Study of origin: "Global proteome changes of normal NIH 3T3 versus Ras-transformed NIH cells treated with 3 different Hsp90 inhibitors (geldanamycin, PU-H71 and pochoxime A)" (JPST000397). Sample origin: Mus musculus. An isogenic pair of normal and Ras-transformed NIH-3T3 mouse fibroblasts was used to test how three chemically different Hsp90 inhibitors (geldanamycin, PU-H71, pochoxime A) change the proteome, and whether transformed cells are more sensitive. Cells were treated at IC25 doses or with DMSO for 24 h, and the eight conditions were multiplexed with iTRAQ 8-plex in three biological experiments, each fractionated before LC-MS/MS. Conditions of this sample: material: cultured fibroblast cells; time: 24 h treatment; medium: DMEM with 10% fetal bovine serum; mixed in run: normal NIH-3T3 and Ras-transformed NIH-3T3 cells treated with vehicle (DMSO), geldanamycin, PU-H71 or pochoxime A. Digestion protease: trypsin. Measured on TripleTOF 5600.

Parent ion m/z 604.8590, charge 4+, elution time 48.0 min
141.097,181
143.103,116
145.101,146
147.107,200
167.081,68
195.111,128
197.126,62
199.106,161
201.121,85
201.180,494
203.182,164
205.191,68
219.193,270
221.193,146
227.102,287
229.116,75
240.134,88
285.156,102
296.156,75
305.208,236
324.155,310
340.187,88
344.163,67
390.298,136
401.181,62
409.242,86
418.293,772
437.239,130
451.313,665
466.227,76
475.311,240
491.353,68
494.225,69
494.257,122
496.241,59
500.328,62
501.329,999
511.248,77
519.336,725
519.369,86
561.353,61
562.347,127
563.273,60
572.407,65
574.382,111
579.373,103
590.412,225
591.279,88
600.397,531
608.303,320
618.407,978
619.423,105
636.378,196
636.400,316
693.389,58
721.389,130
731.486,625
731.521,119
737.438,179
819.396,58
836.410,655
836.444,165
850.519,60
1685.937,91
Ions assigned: y1 (451.31), y2 (579.37), y3 (636.40), y4 (737.44), y5 (850.52), y13 (1685.94), b1 (418.29), b2 (519.34), b3 (618.41), b4 (731.49), y2-NH3 (562.35), b2-H2O (501.33), b3-H2O (600.40), a1 (390.30), a2 (491.35), a3 (590.41), internal PP (195.11), internal PE-CO (199.11), internal TV (201.12), internal PE (227.10), internal LD (229.12), internal PPE (324.16), internal PPELG (494.26), internal PELGN (511.25), cleaved tag (305.21)
Matches:
  [+304.2054]-LTVLPPELGNLDLTGQK[+304.2054] (confident)
Share of listed intensity explained: 60% | Cleavages seen: 9 of 16 | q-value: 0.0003 | Protein: Ras suppressor protein 1 (Rsu1, Q01730) | Protein positions: 192-208 | Observed mass: 2415.407 Da | Residues the ladder does not order: P5-D12